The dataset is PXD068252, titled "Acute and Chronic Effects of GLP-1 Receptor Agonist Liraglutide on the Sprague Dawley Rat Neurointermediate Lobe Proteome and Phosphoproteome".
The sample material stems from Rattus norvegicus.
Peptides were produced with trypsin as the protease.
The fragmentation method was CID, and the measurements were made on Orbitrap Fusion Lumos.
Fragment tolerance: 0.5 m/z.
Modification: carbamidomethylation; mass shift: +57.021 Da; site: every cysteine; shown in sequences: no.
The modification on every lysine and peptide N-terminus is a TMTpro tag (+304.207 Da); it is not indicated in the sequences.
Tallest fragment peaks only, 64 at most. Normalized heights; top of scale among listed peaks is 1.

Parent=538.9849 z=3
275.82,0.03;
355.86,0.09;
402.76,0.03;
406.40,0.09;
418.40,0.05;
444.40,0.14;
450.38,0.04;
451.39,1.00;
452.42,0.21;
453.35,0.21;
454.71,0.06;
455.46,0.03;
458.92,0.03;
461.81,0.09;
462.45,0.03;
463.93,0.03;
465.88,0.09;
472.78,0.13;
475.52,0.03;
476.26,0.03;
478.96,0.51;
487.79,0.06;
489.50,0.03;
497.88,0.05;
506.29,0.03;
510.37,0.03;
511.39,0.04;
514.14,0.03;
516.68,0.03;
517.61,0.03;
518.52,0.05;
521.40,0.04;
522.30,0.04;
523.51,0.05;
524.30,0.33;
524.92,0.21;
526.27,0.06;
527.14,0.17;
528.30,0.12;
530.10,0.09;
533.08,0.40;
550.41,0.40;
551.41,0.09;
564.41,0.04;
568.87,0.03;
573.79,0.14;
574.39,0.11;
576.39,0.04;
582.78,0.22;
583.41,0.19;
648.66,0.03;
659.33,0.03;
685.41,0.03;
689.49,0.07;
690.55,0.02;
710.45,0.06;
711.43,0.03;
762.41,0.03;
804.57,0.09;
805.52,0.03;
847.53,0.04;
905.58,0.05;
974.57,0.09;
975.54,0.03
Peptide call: ISALDTCVK (confidence 99%)
Error: +1.3 ppm
Backbone bonds with an ion: 7 of 8
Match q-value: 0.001
Protein match: Plasmalemma vesicle-associated protein (Plvap, Q9WV78)
Residues: 380-388
Peak annotations:
451.39  y(1)
550.41  y(2)
533.08  prec-H2O^3
524.30  b(7)-H2O^2
582.78  b(8)^2
453.35  b(6)^2
452.42  y(1) iso1
573.79  b(8)-H2O^2
444.40  b(6)-H2O^2
551.41  y(2) iso1
804.57  b(5)
406.40  y(4)^2
355.86  y(3)^2
689.49  b(4)
710.45  y(3)
418.40  b(1)
905.58  b(6)
576.39  b(3)
711.43  y(3) iso1
463.93  y(5)^2
805.52  b(5) iso1
690.55  b(4) iso1